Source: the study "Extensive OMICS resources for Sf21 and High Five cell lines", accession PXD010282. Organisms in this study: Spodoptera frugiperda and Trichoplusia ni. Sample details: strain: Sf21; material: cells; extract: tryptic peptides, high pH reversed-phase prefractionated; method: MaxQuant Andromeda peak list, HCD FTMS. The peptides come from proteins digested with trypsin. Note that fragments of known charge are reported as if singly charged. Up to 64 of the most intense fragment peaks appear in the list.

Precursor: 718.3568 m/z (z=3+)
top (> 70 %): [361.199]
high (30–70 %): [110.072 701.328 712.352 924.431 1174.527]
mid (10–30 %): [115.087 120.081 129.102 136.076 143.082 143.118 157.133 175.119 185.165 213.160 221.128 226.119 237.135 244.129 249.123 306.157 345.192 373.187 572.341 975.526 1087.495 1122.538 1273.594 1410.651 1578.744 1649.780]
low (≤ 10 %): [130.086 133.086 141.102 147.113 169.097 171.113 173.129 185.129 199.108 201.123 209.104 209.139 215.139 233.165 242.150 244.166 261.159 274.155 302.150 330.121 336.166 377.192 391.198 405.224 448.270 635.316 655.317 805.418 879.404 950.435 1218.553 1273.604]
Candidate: AATFIAPAHVSYPDHVDWR
Confidence: very strong
Calculated mass: 2152.0490 Da
Mass error: -0.2 ppm
Share of listed intensity explained: 68%
Bond coverage: 12 of 18
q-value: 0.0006
Neutral mass: 2152.049 Da
Order not shown by the fragments: A6-A8, P13-D14, H15-D17
Fragment ions:
361.199 → y2
110.072 → immonium H
1174.527 → y9
924.431 → y7
712.352 → y5
120.081 → immonium F
221.128 → internal-TF-CO
226.119 → b3-H2O
244.129 → b3
306.157 → internal-PAH
249.123 → internal-TF
1273.594 → y10
143.082 → b2
136.076 → immonium Y
115.087 → a2
175.119 → y1
1410.651 → y11
1649.780 → y14
157.133 → internal-IA-CO
373.187 → b4-H2O
1087.495 → y8
237.135 → internal-HV
233.165 → internal-FI-CO
209.104 → internal-AH
405.224 → internal-PAHV
185.129 → internal-IA
209.139 → internal-HV-CO
261.159 → internal-FI
169.097 → internal-AP
377.192 → internal-APAH
141.102 → internal-AP-CO
655.317 → internal-PAHVSY
391.198 → b4